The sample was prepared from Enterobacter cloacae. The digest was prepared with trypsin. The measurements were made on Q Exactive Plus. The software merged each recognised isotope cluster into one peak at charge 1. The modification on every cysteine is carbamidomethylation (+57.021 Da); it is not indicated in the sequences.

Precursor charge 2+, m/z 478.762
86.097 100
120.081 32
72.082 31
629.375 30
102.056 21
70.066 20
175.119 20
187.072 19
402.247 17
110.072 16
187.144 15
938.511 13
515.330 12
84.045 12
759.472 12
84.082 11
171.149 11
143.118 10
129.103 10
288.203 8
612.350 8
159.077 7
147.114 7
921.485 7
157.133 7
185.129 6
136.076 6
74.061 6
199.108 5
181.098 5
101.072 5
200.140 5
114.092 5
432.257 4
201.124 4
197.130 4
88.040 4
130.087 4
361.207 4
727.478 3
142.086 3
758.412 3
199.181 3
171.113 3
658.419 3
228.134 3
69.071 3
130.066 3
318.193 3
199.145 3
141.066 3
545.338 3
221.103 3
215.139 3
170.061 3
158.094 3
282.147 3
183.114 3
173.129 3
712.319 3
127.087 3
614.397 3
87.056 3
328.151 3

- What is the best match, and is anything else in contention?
  #1 (fo)-IGENINIR (confidence 85%)

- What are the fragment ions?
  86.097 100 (L/I immonium)
120.081 32 (none)
72.082 31 (none)
629.375 30 (y5)
102.056 21 (E immonium)
70.066 20 (none)
175.119 20 (y1)
187.072 19 (none)
402.247 17 (y3)
110.072 16 (none)
187.144 15 (none)
938.511 13 (none)
515.330 12 (y4)
84.045 12 (E-18 immonium)
759.472 12 (none)
84.082 11 (none)
171.149 11 (none)
143.118 10 (none)
129.103 10 (none)
288.203 8 (y2)
612.350 8 (y5-17)
159.077 7 (none)
147.114 7 (none)
921.485 7 (none)
157.133 7 (none)
185.129 6 (none)
136.076 6 (none)
74.061 6 (none)
199.108 5 (b2)
181.098 5 (b2-18)
101.072 5 (none)
200.140 5 (none)
114.092 5 (a1)
432.257 4 (none)
201.124 4 (none)
197.130 4 (none)
88.040 4 (none)
130.087 4 (none)
361.207 4 (none)
727.478 3 (none)
142.086 3 (b1)
758.412 3 (y6)
199.181 3 (none)
171.113 3 (a2)
658.419 3 (none)
228.134 3 (none)
69.071 3 (none)
130.066 3 (none)
318.193 3 (none)
199.145 3 (none)
141.066 3 (none)
545.338 3 (none)
221.103 3 (none)
215.139 3 (none)
170.061 3 (none)
158.094 3 (y1-17)
282.147 3 (none)
183.114 3 (none)
173.129 3 (none)
712.319 3 (none)
127.087 3 (none)
614.397 3 (none)
87.056 3 (N immonium)
328.151 3 (b3)